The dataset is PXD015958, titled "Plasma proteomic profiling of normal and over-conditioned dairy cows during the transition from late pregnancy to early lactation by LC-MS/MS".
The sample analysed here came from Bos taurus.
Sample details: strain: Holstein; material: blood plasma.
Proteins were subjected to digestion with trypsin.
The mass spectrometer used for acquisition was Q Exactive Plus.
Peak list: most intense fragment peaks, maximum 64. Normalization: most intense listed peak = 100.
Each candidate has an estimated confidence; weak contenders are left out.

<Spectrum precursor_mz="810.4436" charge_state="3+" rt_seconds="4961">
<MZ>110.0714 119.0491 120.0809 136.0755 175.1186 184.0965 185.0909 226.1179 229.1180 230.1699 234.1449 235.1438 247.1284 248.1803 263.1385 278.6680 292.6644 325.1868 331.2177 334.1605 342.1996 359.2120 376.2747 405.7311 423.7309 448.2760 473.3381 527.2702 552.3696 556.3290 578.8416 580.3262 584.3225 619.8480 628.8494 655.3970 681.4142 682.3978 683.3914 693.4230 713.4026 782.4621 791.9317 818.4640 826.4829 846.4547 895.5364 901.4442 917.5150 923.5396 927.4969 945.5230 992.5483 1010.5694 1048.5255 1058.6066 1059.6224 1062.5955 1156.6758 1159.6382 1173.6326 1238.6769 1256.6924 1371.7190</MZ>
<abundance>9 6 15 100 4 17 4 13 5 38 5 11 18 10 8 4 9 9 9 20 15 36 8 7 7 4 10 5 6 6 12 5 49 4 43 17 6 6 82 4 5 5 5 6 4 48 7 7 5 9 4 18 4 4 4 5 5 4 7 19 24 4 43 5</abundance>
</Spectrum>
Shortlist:
1) [TMT6plex]-EPQVYVLDPPK[Succinyl]EELSK[TMT6plex]	speculative
Annotated peaks:
  136.08 imm(Y)
  226.12 int. PQ
  229.12 int. LD
  230.17 whole tag
  235.14 int. VY-CO
  263.14 int. VY
  325.19 int. PQV
  331.22 a1
  359.21 b1
  376.27 y1
  556.33 a3
  580.33 y7^2+
  584.32 b3
  619.85 y8-H2O^2+
  628.85 y8^2+
  655.40 a4
  683.39 b4
  818.46 a5
  846.45 b5
  945.52 b6
  1058.61 b7
  1062.60 y6
  1159.64 y7
  1173.63 b8
  1238.68 y8-H2O
  1256.69 y8
  1371.72 y9